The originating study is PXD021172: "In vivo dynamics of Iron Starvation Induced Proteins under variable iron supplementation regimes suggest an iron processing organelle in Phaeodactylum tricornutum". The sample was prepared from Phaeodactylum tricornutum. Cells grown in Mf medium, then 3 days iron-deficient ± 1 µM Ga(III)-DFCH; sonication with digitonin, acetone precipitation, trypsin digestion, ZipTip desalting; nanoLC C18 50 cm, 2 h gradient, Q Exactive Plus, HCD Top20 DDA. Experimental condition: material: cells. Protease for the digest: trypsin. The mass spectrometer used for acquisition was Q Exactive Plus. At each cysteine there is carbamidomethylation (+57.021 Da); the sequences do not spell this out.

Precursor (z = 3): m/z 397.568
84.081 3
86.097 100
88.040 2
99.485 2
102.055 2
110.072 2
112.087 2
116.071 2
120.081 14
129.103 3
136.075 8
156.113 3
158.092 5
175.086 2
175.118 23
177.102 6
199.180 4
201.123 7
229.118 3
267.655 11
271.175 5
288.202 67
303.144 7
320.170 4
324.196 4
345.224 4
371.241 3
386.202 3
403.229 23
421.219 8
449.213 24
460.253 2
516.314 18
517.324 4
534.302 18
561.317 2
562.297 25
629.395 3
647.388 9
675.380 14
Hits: {"YREILLDLR": "high"}
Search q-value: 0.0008
Protein: Golgi SNAP receptor complex member 1 (PTTT1_LOCUS48214, A0A8J9X7V9)
Organism: Phaeodactylum tricornutum
Stretches of unproven order: Y1-R2
Annotated peaks: immonium L/I = 86.10 | y2 = 288.20 | b4 = 562.30 | b3 = 449.21 | y3 = 403.23 | y1 = 175.12 | a4 = 534.30 | y4 = 516.31 | b5 = 675.38 | a5 = 647.39 | a3 = 421.22 | immonium Y = 136.08 | b2-NH3 = 303.14 | LD-CO internal = 201.12 | y1-NH3 = 158.09 | y2-NH3 = 271.18 | b2 = 320.17 | LD internal = 229.12 | y5 = 629.40 | y3-NH3 = 386.20 | immonium E = 102.06 | immonium R-NH3 = 112.09 | immonium D = 88.04